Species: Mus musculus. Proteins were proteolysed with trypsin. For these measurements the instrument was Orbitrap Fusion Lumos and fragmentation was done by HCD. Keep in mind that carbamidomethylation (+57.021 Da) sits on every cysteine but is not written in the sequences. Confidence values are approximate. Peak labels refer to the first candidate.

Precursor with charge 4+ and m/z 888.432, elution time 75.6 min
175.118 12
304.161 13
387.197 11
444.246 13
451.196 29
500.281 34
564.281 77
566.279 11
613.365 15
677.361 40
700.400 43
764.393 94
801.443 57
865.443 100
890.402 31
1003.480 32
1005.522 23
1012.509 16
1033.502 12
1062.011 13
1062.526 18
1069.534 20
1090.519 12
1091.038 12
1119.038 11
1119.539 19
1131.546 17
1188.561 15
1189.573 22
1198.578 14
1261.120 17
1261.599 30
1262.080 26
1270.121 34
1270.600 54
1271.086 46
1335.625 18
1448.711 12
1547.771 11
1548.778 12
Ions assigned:
175.118  y1
304.161  y2
451.196  y3
564.281  y4
677.361  y5
764.393  y6
865.443  y7
1012.509  y8
1069.534  y9
444.246  b4
890.402  b8
1003.480  b9
1131.546  b10
566.279  b10++
1188.561  b11
1335.625  b12
1448.711  b13
1547.771  b14
1033.502  b18++
1062.011  b19++
1090.519  b20++
1119.038  b21++
1270.121  b25++
387.197  y3-CH4SO
500.281  y4-CH4SO
613.365  y5-CH4SO
700.400  y6-CH4SO
801.443  y7-CH4SO
1189.573  b23-NH3++
1261.120  b25-H2O++
1261.599  b25-NH3++
1119.539  b21++ M+1
1548.778  b14 M+1
Assignment: KLSDQCTGLQGFLVFHSFGGGTGSGFTSLLM[+15.9949]ER (confidence 99%)
PTMs: oxidation on M31 | Elemental formula: C156H240N42O49S2 | Calculated monoisotopic mass: 3549.7021 Da | Intensity explained: 82% | Backbone bonds with an ion: 21 of 32 | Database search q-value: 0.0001 | Source protein: Tubulin alpha-4A chain (Tuba4a, P68368) | Protein positions: 124-156 | Species: Mus musculus | Measured neutral mass: 3549.699 Da